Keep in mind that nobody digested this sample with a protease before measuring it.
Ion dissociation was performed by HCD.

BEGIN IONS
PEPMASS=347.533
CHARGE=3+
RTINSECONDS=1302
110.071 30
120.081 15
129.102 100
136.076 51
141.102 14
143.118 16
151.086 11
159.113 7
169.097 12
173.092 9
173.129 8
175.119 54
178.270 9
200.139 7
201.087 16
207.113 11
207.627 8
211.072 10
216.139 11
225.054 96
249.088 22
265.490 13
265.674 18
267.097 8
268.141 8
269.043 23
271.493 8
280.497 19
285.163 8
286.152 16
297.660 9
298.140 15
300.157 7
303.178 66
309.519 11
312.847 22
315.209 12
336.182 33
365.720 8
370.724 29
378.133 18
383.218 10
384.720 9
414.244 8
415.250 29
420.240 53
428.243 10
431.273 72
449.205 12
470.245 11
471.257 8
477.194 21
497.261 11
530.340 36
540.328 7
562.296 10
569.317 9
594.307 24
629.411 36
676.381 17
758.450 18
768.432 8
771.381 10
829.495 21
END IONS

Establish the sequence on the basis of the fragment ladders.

The precursor's neutral mass is 1039.577 Da, given m/z 347.533 and charge 3+.

y ladder from the C-terminus, baseline water + proton = 19.018:
y1 175.119: +156.101 = R
y2 303.178: +128.059 = Q
y3 431.273: +128.095 = K
y4 530.340: +99.067 = V
y5 629.411: +99.071 = V
y6 758.450: +129.039 = E
y7 829.495: +71.045 = A
Last y -> MH+ (whole peptide): 211.09 = a mass that would fit N + P

Partial sequence: <gap 211.09>AEVVKQR.

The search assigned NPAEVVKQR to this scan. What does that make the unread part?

The gap of 211.09 is NP, calculated 211.096.
Whole peptide: calculated 1039.577 Da, measured 1039.577.

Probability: 99%
Assigned peaks: 431.273 = y3 | 303.178 = y2 | 175.119 = y1 | 629.411 = y5 | 530.340 = y4 | 415.250 = y7^2+ | 370.724 = y6-H2O^2+ | 829.495 = y7 | 758.450 = y6 | 265.674 = y4^2+ | 286.152 = y2-NH3 | 298.140 = int PAE | 315.209 = y5^2+ | 309.519 = y8^3+ | 216.139 = y3^2+ | 207.627 = y3-NH3^2+ | 414.244 = y3-NH3 | 300.157 = int AEV